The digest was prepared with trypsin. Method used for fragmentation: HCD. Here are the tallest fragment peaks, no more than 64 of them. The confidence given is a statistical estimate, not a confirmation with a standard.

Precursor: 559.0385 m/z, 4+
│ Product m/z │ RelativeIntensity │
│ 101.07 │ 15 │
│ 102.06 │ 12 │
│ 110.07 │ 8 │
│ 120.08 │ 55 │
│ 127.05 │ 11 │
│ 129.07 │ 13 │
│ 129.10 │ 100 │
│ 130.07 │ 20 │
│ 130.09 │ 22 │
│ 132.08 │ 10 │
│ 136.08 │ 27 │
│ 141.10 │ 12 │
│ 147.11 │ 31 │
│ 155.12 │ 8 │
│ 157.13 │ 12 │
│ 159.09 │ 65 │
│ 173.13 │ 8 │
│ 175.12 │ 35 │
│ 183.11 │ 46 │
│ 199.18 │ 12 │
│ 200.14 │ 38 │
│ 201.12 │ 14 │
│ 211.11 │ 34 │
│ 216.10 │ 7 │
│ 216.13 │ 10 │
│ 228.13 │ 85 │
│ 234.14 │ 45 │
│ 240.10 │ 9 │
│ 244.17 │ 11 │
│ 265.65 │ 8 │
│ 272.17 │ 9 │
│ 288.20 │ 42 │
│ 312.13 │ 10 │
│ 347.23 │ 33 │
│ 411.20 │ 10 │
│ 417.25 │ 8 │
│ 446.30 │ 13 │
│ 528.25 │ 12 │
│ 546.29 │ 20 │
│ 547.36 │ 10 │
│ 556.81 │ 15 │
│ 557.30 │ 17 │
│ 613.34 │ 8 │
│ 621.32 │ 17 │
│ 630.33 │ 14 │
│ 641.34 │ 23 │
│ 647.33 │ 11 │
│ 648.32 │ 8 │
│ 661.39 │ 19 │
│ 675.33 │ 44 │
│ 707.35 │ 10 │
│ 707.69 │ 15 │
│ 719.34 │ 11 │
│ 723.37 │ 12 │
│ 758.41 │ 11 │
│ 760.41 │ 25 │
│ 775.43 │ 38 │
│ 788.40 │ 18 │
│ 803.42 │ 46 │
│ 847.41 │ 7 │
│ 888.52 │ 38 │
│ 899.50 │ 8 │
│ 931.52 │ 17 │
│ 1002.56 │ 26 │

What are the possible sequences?
  INREQFWEQAKKEEELR (0.99)

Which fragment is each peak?
y1 175.12
y2 288.20
y4 546.29
y5 675.33
y6 803.42
y7 931.52
y8 1002.56
y10²⁺ 630.33
y11²⁺ 723.37
y16³⁺ 707.35
b2 228.13
b5 641.34
b6 788.40
y9-H2O²⁺ 556.81
y9-NH3²⁺ 557.30
y10-H2O²⁺ 621.32
b2-NH3 211.11
a2 200.14
a5 613.34
a6 760.41
internal-NREQ 528.25
Q immonium 101.07
E immonium 102.06
F immonium 120.08
W immonium 159.09
y16³⁺ M+1 707.69

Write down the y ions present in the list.
y1, y2, y4, y5, y6, y7, y8, y10, y11 and y16.

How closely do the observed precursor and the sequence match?
Taking 559.0395 as the calculated m/z, the error equals -1.7 ppm.